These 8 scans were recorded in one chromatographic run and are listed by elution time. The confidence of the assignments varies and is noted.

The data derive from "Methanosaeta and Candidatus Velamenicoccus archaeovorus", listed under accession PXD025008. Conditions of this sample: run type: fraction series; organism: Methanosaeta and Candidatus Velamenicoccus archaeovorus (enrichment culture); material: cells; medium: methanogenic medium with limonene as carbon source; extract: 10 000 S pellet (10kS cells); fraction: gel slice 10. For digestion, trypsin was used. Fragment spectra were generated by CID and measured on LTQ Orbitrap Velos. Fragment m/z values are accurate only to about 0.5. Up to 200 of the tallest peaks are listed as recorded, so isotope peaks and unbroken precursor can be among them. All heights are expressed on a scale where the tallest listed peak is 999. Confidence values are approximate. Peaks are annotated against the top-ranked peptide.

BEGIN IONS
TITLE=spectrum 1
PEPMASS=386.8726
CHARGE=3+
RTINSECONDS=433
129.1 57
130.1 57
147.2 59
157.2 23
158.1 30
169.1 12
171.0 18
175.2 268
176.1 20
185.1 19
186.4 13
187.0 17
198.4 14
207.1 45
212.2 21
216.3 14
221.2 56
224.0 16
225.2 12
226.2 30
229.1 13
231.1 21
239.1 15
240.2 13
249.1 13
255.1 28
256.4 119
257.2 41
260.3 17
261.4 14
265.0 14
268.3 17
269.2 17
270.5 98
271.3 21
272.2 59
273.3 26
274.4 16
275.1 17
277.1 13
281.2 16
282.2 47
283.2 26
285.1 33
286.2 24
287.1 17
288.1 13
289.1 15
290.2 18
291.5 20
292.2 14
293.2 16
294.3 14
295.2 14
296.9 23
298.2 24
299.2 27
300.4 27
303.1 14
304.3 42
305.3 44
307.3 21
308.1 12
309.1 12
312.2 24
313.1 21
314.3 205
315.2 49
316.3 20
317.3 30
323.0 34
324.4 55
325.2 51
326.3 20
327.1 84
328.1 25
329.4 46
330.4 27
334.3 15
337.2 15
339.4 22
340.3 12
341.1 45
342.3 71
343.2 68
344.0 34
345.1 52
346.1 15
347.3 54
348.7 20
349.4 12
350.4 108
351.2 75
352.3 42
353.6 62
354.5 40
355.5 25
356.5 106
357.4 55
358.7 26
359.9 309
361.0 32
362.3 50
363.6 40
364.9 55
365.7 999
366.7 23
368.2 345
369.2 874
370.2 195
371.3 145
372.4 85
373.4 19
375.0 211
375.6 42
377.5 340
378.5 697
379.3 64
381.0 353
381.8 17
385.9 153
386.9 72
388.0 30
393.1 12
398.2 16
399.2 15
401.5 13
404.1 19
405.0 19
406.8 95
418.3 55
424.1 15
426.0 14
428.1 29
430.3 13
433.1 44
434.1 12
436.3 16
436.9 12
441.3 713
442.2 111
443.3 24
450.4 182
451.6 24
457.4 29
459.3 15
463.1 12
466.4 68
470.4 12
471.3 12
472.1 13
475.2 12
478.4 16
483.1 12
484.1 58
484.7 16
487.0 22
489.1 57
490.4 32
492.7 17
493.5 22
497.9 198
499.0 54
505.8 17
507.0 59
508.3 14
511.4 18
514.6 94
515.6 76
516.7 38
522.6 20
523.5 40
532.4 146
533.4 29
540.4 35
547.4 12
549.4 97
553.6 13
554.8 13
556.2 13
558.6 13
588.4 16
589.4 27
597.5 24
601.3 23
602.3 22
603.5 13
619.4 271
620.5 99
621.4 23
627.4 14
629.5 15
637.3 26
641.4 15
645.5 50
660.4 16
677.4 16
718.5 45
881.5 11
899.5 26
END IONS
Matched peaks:
- y1 +K, 147.2
- y3 +SI, 347.3
- y4 +A, 418.3
- y5 +N, 532.4
- y6 +S, 619.4
- y7 +V, 718.5
- y7++, 359.9
- b2 +M(+15.99)R, 304.3
- b3 +H, 441.3
- b4 +V, 540.4
- b5++ +S, 314.3
- b7++ +NA, 406.8
- b8 +S, 899.5
- b8++, 450.4
- precursor-H2O+++, 381.0
- b3 13C, 442.2
- y5 13C, 533.4
- y6 13C, 620.5
Sequence: M(+15.99)RHVSNASIK, probability 95%
Chemical formula: C47H83N17O15S
Explained intensity: 23%

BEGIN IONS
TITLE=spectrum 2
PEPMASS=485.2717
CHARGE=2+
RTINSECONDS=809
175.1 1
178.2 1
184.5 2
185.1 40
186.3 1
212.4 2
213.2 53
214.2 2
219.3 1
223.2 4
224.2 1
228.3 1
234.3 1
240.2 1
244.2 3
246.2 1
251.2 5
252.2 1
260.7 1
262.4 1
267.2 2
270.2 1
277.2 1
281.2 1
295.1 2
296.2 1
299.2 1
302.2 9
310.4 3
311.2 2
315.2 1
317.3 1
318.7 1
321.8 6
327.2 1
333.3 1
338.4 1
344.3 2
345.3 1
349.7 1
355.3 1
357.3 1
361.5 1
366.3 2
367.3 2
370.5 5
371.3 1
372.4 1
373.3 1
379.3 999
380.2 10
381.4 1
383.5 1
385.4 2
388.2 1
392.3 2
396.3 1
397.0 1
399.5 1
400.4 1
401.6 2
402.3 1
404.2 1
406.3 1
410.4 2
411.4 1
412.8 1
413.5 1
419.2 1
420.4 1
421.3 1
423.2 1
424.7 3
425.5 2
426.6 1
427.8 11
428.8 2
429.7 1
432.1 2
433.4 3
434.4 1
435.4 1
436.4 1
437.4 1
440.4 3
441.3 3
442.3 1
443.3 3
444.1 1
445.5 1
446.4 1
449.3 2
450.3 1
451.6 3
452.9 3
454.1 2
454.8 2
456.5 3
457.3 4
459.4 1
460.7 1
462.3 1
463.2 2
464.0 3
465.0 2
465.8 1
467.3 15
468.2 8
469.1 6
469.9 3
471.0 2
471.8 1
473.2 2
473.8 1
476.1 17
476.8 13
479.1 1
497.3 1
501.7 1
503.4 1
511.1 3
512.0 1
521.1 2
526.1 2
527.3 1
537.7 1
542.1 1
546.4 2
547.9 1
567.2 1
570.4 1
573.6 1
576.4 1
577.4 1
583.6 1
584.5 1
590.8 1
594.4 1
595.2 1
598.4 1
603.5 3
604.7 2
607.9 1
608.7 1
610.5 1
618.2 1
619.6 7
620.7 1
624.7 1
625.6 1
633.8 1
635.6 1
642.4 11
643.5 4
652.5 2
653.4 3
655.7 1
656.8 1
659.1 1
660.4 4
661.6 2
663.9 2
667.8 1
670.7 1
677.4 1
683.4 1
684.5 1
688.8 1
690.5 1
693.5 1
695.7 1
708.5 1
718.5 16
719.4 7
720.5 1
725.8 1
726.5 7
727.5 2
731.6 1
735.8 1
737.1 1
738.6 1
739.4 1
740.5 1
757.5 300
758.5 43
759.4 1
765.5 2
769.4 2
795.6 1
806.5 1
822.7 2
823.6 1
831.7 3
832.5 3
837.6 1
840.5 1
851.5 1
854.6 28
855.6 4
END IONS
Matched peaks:
- y8, 757.5
- y8++, 379.3
- b2 +IV, 213.2
- b9, 854.6
- a2, 185.1
- y8 13C, 758.5
- b9 13C, 855.6
Sequence: IVPGGSSQKP, probability 60%

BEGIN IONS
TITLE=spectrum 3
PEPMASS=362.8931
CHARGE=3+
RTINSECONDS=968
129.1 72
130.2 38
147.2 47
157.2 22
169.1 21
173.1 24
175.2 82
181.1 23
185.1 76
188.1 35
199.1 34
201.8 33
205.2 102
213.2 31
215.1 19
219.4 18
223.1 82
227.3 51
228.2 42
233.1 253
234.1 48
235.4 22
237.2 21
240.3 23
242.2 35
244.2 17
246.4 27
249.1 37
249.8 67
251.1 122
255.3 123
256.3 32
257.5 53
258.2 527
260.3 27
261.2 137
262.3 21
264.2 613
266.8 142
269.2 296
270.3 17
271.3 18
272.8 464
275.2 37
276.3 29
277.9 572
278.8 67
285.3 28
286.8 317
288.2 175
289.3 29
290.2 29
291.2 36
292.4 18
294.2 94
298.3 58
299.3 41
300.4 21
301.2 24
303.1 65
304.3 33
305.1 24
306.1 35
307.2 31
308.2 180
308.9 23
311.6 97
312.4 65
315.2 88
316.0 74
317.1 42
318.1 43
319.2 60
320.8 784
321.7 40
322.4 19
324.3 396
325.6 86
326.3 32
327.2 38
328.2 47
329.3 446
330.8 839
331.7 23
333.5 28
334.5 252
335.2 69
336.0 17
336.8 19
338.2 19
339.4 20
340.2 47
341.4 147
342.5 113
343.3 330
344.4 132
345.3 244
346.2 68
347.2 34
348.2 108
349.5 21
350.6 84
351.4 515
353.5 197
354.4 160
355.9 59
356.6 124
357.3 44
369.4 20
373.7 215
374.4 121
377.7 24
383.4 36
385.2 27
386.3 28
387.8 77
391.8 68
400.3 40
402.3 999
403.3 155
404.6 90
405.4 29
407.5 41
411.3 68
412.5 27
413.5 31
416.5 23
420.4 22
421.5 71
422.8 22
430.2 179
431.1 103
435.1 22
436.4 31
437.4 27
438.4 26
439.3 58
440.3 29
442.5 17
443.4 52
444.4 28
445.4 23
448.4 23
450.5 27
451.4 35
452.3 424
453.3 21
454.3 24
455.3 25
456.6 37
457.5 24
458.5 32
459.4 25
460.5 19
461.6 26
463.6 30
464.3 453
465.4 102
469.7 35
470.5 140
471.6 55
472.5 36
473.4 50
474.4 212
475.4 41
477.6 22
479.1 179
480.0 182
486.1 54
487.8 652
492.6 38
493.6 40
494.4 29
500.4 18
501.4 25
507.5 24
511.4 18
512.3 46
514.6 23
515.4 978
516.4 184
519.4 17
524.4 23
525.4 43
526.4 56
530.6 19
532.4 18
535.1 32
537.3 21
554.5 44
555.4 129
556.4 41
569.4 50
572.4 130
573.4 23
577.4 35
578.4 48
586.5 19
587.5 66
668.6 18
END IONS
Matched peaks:
- y1 +R, 175.2
- y2 +I, 288.2
- y3 +N, 402.3
- y4 +L, 515.4
- y4++, 258.2
- y8++, 480.0
- b5, 572.4
- b5++, 286.8
- b6++ +L, 343.3
- y3 13C, 403.3
- y4 13C, 516.4
- b5 13C, 573.4
Sequence: KKDTVLNIR, probability 70%

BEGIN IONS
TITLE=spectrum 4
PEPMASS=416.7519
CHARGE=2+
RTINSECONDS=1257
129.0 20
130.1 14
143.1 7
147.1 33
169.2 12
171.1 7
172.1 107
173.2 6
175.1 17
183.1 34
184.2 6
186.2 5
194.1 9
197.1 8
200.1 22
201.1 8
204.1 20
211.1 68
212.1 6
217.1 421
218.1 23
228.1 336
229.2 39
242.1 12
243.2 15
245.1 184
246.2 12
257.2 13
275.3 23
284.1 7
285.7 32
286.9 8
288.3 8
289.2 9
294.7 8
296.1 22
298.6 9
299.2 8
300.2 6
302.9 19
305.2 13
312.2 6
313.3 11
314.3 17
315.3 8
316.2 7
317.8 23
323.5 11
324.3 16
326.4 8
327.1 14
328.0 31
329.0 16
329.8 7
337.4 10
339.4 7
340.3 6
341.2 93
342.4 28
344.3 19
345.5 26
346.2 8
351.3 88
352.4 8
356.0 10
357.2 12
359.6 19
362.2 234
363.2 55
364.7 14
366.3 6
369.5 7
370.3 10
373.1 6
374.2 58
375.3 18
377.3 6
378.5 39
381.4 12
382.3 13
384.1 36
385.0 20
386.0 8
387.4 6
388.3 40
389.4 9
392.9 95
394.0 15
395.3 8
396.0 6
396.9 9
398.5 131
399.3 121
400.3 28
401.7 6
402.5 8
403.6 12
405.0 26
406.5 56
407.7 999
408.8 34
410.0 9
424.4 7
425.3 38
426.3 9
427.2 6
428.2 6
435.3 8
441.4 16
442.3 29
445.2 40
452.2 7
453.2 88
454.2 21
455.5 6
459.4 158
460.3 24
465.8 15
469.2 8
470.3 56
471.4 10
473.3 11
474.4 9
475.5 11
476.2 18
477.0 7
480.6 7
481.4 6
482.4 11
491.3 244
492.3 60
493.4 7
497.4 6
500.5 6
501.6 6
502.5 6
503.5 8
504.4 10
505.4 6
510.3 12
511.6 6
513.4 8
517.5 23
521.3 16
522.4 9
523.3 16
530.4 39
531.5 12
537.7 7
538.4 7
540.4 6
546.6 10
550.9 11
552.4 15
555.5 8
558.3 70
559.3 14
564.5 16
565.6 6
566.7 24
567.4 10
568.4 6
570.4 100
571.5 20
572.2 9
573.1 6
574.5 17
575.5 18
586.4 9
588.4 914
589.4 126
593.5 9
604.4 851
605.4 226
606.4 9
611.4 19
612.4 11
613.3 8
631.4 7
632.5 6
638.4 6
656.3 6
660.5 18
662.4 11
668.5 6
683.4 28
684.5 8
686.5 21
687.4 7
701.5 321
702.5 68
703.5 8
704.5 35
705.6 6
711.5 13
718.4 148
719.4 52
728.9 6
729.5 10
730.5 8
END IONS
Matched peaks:
- y1 +K, 147.1
- y2 +K, 275.3
- y3 +L, 388.3
- y4 +A, 459.4
- y5 +E, 588.4
- y6 +L, 701.5
- y6++, 351.3
- b2 +ML, 245.1
- b3 +E, 374.2
- b4 +A, 445.2
- b5 +L, 558.3
- b6 +K, 686.5
- y4-NH3, 442.3
- y5-H2O, 570.4
- y6-H2O, 683.4
- a2, 217.1
- a5, 530.4
- precursor-H2O++, 407.7
- b3 13C, 375.3
- y3 13C, 389.4
- y4 13C, 460.3
- b5 13C, 559.3
- y5-H2O 13C, 571.5
- y5 13C, 589.4
- y6-H2O 13C, 684.5
- b6 13C, 687.4
- y6 13C, 702.5
Sequence: MLEALKK, probability 95%
Chemical formula: C37H69N9O10S
Explained intensity: 44%

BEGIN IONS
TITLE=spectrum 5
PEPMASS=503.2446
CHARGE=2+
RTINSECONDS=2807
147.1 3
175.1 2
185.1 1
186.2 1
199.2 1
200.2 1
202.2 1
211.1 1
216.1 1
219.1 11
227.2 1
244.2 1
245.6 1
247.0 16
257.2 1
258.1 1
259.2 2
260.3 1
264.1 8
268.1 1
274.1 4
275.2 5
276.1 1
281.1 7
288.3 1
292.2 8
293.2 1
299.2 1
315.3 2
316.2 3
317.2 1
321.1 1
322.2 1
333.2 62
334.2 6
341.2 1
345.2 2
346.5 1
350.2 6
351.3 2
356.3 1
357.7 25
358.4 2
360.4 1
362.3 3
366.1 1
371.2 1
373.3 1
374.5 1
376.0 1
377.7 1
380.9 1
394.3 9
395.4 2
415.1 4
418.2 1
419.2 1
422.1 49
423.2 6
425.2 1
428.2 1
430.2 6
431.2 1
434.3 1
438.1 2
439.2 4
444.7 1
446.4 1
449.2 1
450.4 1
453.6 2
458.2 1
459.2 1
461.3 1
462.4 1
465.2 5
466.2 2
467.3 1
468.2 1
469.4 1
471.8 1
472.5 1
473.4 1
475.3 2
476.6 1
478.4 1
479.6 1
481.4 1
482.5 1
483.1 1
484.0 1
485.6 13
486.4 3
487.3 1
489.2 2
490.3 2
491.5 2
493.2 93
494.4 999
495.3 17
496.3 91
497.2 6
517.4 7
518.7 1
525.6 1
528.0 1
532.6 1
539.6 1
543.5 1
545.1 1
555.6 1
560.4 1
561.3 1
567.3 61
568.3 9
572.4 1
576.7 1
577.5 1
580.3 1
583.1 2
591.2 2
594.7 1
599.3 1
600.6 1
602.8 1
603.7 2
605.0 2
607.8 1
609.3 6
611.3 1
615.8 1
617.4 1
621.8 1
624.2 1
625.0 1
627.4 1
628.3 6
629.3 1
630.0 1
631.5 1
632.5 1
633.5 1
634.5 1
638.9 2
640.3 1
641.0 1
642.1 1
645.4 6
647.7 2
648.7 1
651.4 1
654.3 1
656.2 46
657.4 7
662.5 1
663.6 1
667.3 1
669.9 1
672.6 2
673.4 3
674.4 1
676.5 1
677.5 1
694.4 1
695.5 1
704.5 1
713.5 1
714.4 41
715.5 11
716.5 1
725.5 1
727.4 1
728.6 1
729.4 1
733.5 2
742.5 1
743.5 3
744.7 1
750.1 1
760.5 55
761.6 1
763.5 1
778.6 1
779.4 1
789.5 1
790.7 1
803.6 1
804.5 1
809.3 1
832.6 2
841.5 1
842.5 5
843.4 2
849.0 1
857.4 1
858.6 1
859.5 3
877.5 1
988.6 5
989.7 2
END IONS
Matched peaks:
- y2 +WK, 333.2
- y3 +Y, 496.3
- y4 +A, 567.3
- y5 +F, 714.4
- y5++, 357.7
- b3-NH3, 422.1
- b4-NH3, 493.2
- b5-NH3, 656.2
- precursor-H2O++, 494.4
- b3-NH3 13C, 423.2
- y3 13C, 497.2
- y4 13C, 568.3
- b5-NH3 13C, 657.4
- y5 13C, 715.5
Sequence: QYFAYWK, probability 95%
Chemical formula: C52H64N10O11
Explained intensity: 79%

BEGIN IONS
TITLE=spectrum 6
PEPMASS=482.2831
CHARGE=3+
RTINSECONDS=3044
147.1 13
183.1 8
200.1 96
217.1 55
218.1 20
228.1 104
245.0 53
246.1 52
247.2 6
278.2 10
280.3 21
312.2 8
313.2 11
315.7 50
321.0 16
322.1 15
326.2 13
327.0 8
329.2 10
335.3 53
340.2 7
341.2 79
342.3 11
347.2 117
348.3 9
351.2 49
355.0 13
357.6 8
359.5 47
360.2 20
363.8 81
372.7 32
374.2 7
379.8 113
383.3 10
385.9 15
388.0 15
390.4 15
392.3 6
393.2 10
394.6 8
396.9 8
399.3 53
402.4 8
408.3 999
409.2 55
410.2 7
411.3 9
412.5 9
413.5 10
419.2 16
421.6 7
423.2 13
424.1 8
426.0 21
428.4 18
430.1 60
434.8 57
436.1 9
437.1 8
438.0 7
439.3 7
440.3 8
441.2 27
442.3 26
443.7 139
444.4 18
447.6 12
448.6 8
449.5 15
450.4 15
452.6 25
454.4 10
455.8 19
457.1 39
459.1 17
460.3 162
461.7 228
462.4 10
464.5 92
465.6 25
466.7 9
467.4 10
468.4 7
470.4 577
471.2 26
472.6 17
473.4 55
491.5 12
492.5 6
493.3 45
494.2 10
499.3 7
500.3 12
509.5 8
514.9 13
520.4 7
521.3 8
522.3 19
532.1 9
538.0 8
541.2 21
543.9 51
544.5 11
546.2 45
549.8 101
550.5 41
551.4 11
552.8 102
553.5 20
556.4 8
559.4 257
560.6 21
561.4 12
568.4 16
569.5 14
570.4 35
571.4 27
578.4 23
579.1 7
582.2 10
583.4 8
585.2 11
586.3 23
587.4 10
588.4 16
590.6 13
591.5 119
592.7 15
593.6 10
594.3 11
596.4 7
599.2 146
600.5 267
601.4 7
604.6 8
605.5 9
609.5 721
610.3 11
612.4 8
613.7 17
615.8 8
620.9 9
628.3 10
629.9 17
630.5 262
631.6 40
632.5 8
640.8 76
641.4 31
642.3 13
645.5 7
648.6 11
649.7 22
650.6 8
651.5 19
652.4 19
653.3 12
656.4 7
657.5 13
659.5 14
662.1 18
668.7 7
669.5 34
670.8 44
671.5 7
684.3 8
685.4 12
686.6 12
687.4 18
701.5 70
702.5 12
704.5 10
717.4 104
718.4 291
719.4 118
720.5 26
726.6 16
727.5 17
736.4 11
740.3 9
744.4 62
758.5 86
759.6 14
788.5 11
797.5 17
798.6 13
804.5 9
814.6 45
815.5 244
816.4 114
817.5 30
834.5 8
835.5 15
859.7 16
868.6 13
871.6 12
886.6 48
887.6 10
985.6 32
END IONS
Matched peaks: no ion series assigned
Sequence: no confident match

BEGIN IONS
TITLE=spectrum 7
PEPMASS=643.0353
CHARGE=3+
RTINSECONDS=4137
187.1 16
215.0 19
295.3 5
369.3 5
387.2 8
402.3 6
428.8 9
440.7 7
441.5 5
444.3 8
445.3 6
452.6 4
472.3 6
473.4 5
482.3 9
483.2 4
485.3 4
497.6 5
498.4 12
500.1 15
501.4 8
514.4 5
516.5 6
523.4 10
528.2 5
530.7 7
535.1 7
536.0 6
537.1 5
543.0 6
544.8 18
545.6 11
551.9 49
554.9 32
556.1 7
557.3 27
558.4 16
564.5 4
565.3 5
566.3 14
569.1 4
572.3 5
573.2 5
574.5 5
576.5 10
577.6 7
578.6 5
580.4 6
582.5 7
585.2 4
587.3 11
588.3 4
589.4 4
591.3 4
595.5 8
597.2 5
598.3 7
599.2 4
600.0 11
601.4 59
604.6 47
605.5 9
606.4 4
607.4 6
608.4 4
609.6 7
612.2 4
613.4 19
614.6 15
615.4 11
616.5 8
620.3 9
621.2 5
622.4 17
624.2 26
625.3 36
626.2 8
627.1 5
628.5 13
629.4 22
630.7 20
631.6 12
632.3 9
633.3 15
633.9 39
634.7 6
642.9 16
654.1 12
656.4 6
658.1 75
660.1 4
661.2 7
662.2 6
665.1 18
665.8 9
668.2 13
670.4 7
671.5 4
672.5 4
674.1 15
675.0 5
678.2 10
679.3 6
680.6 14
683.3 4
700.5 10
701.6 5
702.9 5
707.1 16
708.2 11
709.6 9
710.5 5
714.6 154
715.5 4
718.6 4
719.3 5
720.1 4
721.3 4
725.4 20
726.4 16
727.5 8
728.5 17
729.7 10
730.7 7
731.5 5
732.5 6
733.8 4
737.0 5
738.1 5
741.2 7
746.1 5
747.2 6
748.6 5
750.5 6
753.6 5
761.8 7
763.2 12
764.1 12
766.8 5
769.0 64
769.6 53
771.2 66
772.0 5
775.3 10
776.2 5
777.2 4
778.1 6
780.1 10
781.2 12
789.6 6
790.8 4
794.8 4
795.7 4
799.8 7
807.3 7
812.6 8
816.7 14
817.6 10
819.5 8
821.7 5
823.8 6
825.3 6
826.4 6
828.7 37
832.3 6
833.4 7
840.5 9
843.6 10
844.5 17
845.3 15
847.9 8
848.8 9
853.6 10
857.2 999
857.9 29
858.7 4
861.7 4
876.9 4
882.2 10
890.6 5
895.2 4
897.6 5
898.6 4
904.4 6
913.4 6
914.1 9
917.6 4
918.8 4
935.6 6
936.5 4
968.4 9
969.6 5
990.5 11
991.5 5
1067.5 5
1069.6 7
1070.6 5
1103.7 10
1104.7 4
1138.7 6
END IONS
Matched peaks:
- y10++, 551.9
- y11++ +V, 601.4
- y12++ +I, 658.1
- y13++ +L, 714.6
- y14++ +I, 771.2
- y15++ +D, 828.7
- y16++ +G, 857.2
Sequence: TLGDILIVGLNSDVSVRR, probability 90%
Chemical formula: C83H147N25O27
Explained intensity: 44%

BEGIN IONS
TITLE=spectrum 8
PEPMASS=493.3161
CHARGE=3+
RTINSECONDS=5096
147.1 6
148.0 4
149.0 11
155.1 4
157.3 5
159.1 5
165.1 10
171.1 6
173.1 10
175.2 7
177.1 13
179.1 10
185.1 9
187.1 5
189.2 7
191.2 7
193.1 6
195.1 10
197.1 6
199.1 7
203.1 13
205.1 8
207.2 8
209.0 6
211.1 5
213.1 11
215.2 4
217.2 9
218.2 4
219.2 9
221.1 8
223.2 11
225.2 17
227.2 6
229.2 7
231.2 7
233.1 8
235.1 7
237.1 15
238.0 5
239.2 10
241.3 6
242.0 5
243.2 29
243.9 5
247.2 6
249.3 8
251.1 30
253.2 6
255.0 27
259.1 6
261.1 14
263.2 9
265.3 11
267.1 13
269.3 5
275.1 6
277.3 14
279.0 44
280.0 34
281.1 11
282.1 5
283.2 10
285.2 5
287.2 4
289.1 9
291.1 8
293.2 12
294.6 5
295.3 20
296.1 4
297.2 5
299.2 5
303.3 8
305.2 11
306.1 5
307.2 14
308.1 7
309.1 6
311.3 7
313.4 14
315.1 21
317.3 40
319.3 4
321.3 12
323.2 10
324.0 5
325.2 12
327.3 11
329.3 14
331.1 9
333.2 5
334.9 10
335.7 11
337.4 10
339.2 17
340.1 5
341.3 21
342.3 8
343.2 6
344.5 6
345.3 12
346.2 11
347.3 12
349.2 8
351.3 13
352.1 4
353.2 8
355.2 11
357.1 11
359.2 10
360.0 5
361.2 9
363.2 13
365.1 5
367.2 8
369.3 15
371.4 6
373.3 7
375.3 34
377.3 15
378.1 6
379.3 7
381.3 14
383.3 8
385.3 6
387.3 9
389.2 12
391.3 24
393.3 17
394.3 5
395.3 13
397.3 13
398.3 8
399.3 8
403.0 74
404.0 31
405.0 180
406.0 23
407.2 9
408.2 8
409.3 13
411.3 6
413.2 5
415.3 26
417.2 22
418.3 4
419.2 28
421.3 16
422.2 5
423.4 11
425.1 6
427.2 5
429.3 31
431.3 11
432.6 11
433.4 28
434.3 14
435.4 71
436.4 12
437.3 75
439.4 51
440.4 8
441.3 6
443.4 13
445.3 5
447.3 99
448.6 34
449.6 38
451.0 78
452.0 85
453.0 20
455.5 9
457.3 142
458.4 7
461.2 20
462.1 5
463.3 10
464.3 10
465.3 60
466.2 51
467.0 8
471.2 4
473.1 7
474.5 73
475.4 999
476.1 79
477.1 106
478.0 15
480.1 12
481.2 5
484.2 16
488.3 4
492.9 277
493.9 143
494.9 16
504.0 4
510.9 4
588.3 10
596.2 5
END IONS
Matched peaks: no ion series assigned
Sequence: unassigned